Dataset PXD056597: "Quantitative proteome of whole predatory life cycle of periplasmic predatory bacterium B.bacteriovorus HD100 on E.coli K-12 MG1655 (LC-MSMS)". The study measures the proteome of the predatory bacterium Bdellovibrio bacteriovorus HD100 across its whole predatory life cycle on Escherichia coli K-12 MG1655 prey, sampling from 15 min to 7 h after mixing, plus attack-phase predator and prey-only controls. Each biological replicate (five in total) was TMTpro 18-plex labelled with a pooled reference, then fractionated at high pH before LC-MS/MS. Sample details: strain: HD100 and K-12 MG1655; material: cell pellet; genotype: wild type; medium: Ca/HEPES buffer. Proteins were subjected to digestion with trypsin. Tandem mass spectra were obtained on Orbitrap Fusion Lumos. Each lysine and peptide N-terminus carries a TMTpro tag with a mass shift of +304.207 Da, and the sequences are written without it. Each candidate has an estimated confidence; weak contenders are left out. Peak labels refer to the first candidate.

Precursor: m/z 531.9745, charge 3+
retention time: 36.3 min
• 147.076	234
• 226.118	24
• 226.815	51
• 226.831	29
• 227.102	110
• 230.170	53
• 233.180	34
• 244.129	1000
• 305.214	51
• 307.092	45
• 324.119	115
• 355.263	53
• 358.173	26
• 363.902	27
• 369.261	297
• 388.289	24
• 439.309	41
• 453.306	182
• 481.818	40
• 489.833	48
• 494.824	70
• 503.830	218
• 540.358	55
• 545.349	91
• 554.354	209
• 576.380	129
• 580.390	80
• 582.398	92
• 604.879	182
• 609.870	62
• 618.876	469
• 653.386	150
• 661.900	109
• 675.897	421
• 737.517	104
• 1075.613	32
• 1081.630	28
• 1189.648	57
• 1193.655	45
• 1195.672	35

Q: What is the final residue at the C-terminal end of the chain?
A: Glutamine (Q).

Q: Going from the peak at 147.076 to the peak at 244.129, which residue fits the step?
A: The difference is 97.053, which corresponds to proline (P), residue mass 97.053.

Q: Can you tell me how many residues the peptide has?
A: Its length is 9 residues.

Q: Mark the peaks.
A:
m/z 147.076: y1 +Q
m/z 244.129: y2 +P
m/z 358.173: y3 +N
m/z 737.517: b1 +K
m/z 369.261: b1^2
m/z 453.306: b3^2 +PA
m/z 503.830: b4^2 +T
m/z 554.354: b5^2 +T
m/z 618.876: b6^2 +E
m/z 675.897: b7^2 +N
m/z 226.118: y2-18
m/z 227.102: y2-17
m/z 494.824: b4-18^2
m/z 545.349: b5-18^2
m/z 609.870: b6-18^2
m/z 305.214: intact tag

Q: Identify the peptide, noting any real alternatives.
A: KPATTENPQ
Certainty: confident
Competing matches: none in contention

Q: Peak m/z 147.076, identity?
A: That's y1 at m/z 147.076, in other words the last residue (Q), charge 1+.

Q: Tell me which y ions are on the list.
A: y1, y2 and y3.

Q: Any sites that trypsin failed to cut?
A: Zero.

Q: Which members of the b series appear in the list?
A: b1, b3, b4, b5, b6 and b7.